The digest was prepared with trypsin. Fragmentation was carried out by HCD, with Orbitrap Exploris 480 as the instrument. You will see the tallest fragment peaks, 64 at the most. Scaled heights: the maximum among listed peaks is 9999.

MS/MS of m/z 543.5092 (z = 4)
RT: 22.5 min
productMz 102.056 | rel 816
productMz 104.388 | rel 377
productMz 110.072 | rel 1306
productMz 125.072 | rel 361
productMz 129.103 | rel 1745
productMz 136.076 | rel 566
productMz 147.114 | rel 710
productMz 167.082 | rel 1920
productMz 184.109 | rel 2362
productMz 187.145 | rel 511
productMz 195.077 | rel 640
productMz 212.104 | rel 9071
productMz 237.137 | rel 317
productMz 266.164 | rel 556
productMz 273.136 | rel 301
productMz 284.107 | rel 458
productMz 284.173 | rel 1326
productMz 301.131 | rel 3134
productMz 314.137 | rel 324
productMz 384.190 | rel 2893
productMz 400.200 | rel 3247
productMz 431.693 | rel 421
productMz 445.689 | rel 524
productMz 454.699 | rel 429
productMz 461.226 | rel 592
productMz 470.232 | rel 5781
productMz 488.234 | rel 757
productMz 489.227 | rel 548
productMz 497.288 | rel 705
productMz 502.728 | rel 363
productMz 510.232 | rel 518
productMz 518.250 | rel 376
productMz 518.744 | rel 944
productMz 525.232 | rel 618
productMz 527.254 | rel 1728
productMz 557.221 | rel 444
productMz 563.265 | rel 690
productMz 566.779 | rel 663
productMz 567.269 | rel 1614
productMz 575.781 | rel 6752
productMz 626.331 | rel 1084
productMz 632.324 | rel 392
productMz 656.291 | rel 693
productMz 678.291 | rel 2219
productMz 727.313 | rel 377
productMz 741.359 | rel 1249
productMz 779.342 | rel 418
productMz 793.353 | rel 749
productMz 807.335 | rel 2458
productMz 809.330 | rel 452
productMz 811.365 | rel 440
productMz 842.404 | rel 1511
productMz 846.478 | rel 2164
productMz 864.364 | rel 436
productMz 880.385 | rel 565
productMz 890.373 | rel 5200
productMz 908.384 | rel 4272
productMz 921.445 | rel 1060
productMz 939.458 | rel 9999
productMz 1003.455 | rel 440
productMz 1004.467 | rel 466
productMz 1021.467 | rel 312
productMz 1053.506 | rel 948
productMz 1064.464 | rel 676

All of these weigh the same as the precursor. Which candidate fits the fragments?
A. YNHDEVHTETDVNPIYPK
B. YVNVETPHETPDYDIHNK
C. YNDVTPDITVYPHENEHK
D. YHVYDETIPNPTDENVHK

D = YHVYDETIPNPTDENVHK. Tally of matched b and y ions: 2 for A, 4 for B, 7 for C and 21 for D.

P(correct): 0.99
Fragment assignments:
y1 +K	147.114
y2 +H	284.173
y4 +NV	497.288
y5 +E	626.331
y6 +D	741.359
y7 +T	842.404
y8 +P	939.458
y8++	470.232
y9 +N	1053.506
y9++	527.254
y10++ +P	575.781
y10+++	384.190
y11++ +I	632.324
b2 +YH	301.131
b3 +V	400.200
b4 +Y	563.265
b5 +D	678.291
b6 +E	807.335
b7 +T	908.384
b7++	454.699
b8 +I	1021.467
y1-H2O	129.103
y2-H2O	266.164
y8-H2O	921.445
y8-H2O++	461.226
y9-H2O++	518.250
y9-NH3++	518.744
y10-H2O++	566.779
y10-NH3++	567.269
b7-H2O	890.373
b7-H2O++	445.689
b8-H2O	1003.455
a2	273.136
a6	779.342
a7	880.385
int. PN-CO	184.109
int. PN	212.104
int. HV	237.137
int. PTD	314.137
int. PNPTD	525.232
int. PTDEN	557.221
int. PTDENV	656.291
E immonium	102.056
H immonium	110.072
Y immonium	136.076
b8-H2O M+1	1004.467